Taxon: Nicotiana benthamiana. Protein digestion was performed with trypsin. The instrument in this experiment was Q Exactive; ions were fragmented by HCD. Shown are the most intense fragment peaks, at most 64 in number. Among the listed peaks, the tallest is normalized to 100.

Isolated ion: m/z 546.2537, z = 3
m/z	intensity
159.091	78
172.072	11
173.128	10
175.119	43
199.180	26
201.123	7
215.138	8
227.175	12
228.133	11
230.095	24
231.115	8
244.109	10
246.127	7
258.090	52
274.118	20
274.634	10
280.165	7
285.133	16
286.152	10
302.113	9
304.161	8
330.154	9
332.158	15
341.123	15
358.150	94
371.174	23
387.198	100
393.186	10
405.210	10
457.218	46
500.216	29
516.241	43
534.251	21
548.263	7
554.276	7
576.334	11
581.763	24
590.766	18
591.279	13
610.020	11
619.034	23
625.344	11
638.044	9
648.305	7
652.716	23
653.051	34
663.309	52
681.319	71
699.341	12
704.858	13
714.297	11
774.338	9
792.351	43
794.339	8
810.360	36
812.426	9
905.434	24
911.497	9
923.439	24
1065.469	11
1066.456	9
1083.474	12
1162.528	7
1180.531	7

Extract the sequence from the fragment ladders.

At charge 3+, a precursor m/z of 546.2537 gives a neutral mass of 1635.739 Da.

y series | from C-terminus | start H2O + H+ (19.018):
y1 175.119: +156.101 = R
y2 304.161: +129.042 = E
y3 405.210: +101.049 = T
y4 534.251: +129.041 = E
y5 681.319: +147.068 = F
y6 810.360: +129.041 = E
y7 923.439: +113.079 = L/I
y8 1083.474: +160.035 = C(+57.02)
y9 1180.531: +97.057 = P
Last y ion to MH+: 456.22 = residues not identified by this step

The b series is read from the N-terminus and starts from a proton (1.007):
b2 172.072: +171.065 = a gap that could be G + N
b3 358.150: +186.078 = W
b4 457.218: +99.068 = V
b5 554.276: +97.058 = P
b6 714.297: +160.021 = C(+57.02)

From these steps alone: <gap 171.065>WVPC(cam)LEFETER. Leu and Ile weigh the same, so both are written L.

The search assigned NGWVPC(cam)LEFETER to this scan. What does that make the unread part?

- NG: calculated 171.064, observed 171.065
The whole peptide comes to 1635.735 Da, against 1635.739 measured.

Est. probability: 99%
Ions assigned: 175.119: y(1) +R, 304.161: y(2) +E, 405.210: y(3) +T, 534.251: y(4) +E, 681.319: y(5) +F, 810.360: y(6) +E, 923.439: y(7) +L, 1083.474: y(8) +C(cam), 1180.531: y(9) +P, 590.766: y(9)²⁺, 172.072: b(2) +NG, 358.150: b(3) +W, 457.218: b(4) +V, 554.276: b(5) +P, 714.297: b(6) +C(cam), 286.152: y(2)-H2O, 387.198: y(3)-H2O, 516.241: y(4)-H2O, 663.309: y(5)-H2O, 332.158: y(5)-H2O²⁺, 792.351: y(6)-H2O, 905.434: y(7)-H2O, 1065.469: y(8)-H2O, 1066.456: y(8)-NH3, 1162.528: y(9)-H2O, 581.763: y(9)-H2O²⁺, 341.123: b(3)-NH3, 330.154: a(3), 230.095: PC(cam)-CO internal, 244.109: GW internal, 258.090: PC(cam) internal, 371.174: PC(cam)L internal, 500.216: PC(cam)LE internal, 159.091: imm(W)